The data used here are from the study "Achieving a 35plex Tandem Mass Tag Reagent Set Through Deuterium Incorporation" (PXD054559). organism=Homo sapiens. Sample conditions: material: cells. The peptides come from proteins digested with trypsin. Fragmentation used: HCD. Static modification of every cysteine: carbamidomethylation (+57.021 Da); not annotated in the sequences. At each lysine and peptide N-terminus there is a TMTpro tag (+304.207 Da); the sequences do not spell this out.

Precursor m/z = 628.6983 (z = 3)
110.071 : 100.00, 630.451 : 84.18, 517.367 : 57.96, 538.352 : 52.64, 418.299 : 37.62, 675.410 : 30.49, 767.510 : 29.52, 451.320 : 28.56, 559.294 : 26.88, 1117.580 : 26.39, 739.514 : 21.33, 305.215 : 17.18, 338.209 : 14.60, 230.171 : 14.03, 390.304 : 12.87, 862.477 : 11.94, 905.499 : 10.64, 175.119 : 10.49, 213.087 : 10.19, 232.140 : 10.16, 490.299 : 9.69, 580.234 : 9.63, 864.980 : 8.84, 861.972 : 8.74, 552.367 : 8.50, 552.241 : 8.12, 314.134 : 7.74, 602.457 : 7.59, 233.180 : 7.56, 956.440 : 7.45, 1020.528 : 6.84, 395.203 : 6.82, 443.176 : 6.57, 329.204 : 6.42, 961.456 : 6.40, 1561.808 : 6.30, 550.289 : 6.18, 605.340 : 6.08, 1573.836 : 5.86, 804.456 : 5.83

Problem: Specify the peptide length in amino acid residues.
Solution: 11 residues long.

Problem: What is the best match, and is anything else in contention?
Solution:
- IVLHPDTEHSK, confident, 99%

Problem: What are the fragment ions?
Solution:
  110.071 immonium H
  213.087 PD internal
  305.215 intact tag
  314.134 PDT internal
  329.204 y3-H2O++
  338.209 y3++
  390.304 a1+
  418.299 b1+
  443.176 PDTE internal
  451.320 y1+
  490.299 b6++
  517.367 b2+
  538.352 y2+
  550.289 y7-H2O++
  559.294 y7++
  580.234 PDTEH internal
  602.457 a3+
  605.340 b8++
  630.451 b3+
  675.410 y3+
  739.514 a4+
  767.510 b4+
  804.456 y4+
  905.499 y5+
  1020.528 y6+
  1117.580 y7+